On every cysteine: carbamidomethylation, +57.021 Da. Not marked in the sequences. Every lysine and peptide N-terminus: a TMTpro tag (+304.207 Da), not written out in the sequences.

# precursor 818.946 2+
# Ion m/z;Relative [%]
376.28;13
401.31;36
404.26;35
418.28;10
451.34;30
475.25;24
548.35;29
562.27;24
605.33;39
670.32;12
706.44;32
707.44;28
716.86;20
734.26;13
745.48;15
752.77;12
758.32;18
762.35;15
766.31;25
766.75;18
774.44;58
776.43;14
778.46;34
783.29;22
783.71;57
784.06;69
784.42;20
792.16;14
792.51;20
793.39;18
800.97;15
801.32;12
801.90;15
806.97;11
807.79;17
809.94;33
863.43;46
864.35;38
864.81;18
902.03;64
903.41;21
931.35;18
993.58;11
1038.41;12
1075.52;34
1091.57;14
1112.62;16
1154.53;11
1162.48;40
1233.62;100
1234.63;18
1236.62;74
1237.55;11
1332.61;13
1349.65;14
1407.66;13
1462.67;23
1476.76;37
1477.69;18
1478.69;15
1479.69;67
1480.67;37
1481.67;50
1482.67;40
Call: VASPDEFADLLR - 99%
Theoretical neutral mass: 1635.8793 Da | Intensity explained: 35%
Ion assignments:
y11: 1233.62
b9: 1236.62
b5: 774.44
y7: 863.43
y10: 1162.48
y3: 401.31
b1: 404.26
y9: 1075.52
parent-H2O^2+: 809.94
b2: 475.25
b3: 562.27
b11: 1462.67
b6: 903.41
y11 iso1: 1234.63
b10: 1349.65
a1: 376.28
b9 iso1: 1237.55

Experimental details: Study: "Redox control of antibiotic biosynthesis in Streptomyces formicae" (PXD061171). The origin of the sample is Streptomyces formicae. The sample: material: whole-cell biomass; medium: SFM agar; time: 5 days growth. The protease used was trypsin. Setup: Orbitrap Eclipse, CID. MS2 resolution: low (0.5 m/z tolerance).